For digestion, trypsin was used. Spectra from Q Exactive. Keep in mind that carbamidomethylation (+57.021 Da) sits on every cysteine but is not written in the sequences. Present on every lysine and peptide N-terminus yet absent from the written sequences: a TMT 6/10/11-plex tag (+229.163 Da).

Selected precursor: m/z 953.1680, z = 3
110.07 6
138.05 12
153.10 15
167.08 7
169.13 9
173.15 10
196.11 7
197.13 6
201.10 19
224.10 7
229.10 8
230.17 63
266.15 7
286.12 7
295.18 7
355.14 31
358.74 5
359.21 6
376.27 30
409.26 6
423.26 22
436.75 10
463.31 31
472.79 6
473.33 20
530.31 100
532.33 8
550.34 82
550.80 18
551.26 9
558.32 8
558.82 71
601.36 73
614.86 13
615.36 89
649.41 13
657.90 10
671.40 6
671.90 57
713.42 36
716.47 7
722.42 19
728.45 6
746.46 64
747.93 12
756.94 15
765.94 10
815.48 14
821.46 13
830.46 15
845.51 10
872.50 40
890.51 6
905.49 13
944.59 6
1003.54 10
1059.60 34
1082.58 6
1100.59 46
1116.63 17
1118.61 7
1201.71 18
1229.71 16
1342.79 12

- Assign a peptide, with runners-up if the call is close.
  EKEVDGLLTSEPMGS[Phospho]PVSSK
Probability: 0.99
Other possibilities: none in contention

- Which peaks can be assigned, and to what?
  376.27: y1+, 463.31: y2+, 550.34: y3+, 649.41: y4+, 746.46: y5+, 551.26: y8++, 359.21: b1+, 716.47: b2+, 358.74: b2++, 845.51: b3+, 423.26: b3++, 944.59: b4+, 472.79: b4++, 1059.60: b5+, 530.31: b5++, 1116.63: b6+, 558.82: b6++, 1229.71: b7+, 615.36: b7++, 1342.79: b8+, 671.90: b8++, 722.42: b9++, 765.94: b10++, 830.46: b11++, 532.33: y3-H2O+, 728.45: y5-H2O+, 815.48: y6-H3PO4+, 872.50: y7-H3PO4+, 436.75: y7-H3PO4++, 1003.54: y8-H3PO4+, 1100.59: y9-H3PO4+, 550.80: y9-H3PO4++, 713.42: b9-H2O++, 756.94: b10-H2O++, 821.46: b11-H2O++, 1201.71: a7+, 169.13: int(PV-CO), 197.13: int(PV), 201.10: int(PM-CO), 229.10: int(PM), 286.12: int(PMG), 230.17: cleaved tag